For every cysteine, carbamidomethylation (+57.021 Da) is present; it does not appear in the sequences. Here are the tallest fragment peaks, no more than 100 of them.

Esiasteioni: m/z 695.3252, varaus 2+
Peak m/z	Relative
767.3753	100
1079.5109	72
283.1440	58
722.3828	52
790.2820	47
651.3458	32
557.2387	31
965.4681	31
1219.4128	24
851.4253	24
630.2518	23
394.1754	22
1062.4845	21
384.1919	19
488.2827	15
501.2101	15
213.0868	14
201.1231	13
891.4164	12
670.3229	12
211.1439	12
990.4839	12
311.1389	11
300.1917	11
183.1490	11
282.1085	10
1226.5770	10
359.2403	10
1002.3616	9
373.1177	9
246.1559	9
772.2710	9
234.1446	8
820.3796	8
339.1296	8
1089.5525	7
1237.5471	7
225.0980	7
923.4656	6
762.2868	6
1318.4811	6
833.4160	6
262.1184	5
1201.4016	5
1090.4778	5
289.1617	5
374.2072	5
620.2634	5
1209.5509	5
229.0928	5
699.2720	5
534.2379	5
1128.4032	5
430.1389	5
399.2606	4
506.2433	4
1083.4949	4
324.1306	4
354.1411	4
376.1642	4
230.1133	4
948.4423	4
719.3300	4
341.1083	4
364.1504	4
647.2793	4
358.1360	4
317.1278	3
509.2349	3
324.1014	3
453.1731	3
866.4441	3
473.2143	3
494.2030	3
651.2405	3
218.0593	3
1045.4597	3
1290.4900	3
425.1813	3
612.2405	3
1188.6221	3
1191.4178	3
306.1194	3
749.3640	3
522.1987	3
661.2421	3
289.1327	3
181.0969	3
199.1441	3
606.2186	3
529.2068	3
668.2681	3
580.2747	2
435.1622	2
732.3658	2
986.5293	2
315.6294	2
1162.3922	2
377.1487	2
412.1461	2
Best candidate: YFNNEAYEIAR (very high, 99%)
Molecular formula: C63H88N16O20 | Calculated monoisotopic mass: 1388.6361 Da | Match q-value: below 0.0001 | Protein: Iron-sulfur clusters transporter ATM1, mitochondrial (CTHT_0050000, G0SBE6) | Position in protein: 315-325 | Taxon: Chaetomium thermophilum | Neutral mass: 1388.636 Da
What each peak is:
ion	m/z
y_2	246.1559
a_2	283.1440
b_2	311.1389
int NNE	358.1360
y_3	359.2403
int EAY	364.1504
int FNN	376.1642
b_3	425.1813
y_4	488.2827
b_4-NH3	522.1987
b_5-NH3	651.2405
y_5	651.3458
b_5	668.2681
y_6	722.3828
y_7-H2O	833.4160
y_7	851.4253
y_8-NH3	948.4423
y_8	965.4681
y_9-NH3	1062.4845
y_9	1079.5109
y_10-NH3	1209.5509
y_10	1226.5770
Probably mixed in: HSEFECPDCGVPLYCSK/3 at m/z 695.62, with b_2 225.0980, y_2 234.1446, b_3 354.1411, y_3 394.1754, b_4 501.2101, y_4 557.2387, b_5 630.2518, y_5 670.3229, y_6 767.3753, b_6 790.2820, y_7 866.4441, y_8 923.4656, b_8 1002.3616, y_9 1083.4949, b_9 1162.3922, b_10 1219.4128, b_11 1318.4811

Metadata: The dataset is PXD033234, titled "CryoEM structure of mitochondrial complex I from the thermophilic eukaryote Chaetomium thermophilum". Sample species: Thermochaetoides thermophila. The sample: material: purified mitochondrial complex I. Proteins were subjected to digestion with trypsin. Recorded with HCD fragmentation (instrument: Orbitrap Fusion Lumos).